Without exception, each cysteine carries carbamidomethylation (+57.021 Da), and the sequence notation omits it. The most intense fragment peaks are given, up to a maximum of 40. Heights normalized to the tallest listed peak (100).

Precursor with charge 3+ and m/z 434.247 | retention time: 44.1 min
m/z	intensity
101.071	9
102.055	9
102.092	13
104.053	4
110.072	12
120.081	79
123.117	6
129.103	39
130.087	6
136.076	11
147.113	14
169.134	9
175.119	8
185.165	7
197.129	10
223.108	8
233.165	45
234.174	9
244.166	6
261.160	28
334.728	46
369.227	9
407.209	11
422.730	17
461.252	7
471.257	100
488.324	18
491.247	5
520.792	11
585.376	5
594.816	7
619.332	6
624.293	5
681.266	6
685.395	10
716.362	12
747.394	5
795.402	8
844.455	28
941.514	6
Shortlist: no peptide assigned
Observed mass: 1299.719 Da

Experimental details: The sample: material: tempeh; extract: SDS lysate, S-Trap tryptic peptides. Digestion enzyme: trypsin. Spectra were acquired by HCD fragmentation; the instrument was Orbitrap Exploris 480.